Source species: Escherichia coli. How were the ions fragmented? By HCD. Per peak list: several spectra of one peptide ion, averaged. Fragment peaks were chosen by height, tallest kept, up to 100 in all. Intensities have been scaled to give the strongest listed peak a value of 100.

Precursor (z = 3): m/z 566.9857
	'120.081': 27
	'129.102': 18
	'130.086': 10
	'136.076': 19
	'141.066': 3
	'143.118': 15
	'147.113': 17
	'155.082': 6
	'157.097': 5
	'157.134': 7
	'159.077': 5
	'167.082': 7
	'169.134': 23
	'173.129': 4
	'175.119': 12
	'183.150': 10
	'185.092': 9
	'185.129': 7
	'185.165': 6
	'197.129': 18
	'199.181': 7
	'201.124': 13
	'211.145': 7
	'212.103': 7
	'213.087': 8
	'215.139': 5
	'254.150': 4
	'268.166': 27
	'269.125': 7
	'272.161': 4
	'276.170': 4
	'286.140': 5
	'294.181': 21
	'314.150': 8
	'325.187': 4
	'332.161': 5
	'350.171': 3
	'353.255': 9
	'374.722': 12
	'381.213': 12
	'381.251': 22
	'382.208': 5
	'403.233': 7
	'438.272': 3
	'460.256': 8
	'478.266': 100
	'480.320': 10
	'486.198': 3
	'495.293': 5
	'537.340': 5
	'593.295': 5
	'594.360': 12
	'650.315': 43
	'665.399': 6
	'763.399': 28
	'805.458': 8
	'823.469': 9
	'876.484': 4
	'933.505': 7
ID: PVALVGGATGLIGDPSFK (confidence 99%)
Modified residues: none | Explained intensity: 77% | Protein: Tyrosine--tRNA ligase (tyrS, P0AGJ9) | Location: 68-85 | Species: Escherichia coli
Peak annotations:
* 120.081 = immonium F
* 129.102 = y1-H2O+
* 130.086 = y1-NH3+
* 141.066 = internal TG-H2O
* 147.113 = y1+
* 157.097 = internal VG
* 157.134 = internal AL-CO
* 159.077 = internal TG
* 167.082 = internal PS-H2O
* 169.134 = a2+
* 185.092 = internal PS
* 185.129 = internal AL
* 197.129 = b2+
* 213.087 = internal DP
* 254.150 = internal TGL-H2O
* 268.166 = b3+
* 272.161 = internal TGL
* 276.170 = y2-H2O+
* 286.140 = internal IGD
* 294.181 = y2+
* 314.150 = internal PSF-H2O
* 332.161 = internal PSF
* 353.255 = a4+
* 381.213 = y3+
* 381.251 = b4+
* 460.256 = y4-H2O+
* 478.266 = y4+
* 480.320 = b5+
* 537.340 = b6+
* 593.295 = y5+
* 594.360 = b7+
* 650.315 = y6+
* 665.399 = b8+
* 763.399 = y7+
* 805.458 = b10-H2O+
* 823.469 = b10+
* 876.484 = y8+
* 933.505 = y9+